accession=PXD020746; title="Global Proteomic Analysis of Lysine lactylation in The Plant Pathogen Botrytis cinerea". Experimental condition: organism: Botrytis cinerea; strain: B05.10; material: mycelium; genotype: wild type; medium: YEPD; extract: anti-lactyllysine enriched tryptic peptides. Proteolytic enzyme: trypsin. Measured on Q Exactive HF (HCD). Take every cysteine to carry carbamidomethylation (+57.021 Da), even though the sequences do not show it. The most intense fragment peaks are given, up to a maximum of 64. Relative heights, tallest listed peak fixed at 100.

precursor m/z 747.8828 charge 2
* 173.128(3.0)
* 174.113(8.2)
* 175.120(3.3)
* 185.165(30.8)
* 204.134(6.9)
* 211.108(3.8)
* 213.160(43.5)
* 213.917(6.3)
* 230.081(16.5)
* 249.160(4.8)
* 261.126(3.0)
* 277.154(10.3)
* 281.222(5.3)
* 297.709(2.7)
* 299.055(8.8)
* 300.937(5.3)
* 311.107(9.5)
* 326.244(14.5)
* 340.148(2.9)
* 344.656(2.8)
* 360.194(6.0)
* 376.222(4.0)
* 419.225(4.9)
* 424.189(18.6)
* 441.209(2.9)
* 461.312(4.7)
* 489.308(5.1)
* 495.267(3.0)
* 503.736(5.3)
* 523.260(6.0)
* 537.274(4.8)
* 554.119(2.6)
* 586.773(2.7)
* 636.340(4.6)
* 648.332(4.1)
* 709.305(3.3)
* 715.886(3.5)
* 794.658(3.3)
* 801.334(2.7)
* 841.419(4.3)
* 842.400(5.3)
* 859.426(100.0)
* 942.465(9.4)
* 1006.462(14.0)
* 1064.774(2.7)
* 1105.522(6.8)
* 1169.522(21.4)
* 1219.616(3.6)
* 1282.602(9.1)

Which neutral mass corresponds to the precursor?
1493.751 Da, where the mass equals 2 times (m/z − 1.00728).

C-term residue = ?
Lysine [K].

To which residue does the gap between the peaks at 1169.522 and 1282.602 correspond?
A residue mass of 113.084, that of leucine or isoleucine (L/I), matches the observed gap of 113.080.

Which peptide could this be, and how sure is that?
LVIYM(+15.99)PNTQSQGK [confident]

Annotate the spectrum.
y(8) at 859.426; b(2) at 213.160; a(2) at 185.165; y(10) at 1169.522; internal-IYM(+15.99) at 424.189; b(3) at 326.244; y(9) at 1006.462; internal-IY at 277.154; internal-YM(+15.99) at 311.107; y(9)-CH4SO at 942.465; y(11) at 1282.602; y(2) at 204.134; y(10)-CH4SO at 1105.522; internal-VIYM(+15.99) at 523.260; y(8)-NH3 at 842.400; y(9)^2 at 503.736; b(4) at 489.308; y(4) at 419.225; internal-IY-CO at 249.160; a(4) at 461.312; b(5) at 636.340; y(8)-H2O at 841.419; y(6) at 648.332; internal-VIY at 376.222; p-CH4SO^2 at 715.886; internal-PNTQ at 441.209

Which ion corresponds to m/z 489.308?
The peak at m/z 489.308 belongs to b(4), i.e. the first 4 residues (LVIY), charge 1+.

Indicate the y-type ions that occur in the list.
y2, y4, y6, y8, y9, y10 and y11.

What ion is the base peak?
m/z: 859.426 | Ion: y(8) | Description: the last 8 residues (PNTQSQGK), charge 1+

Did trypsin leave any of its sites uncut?
No missed sites.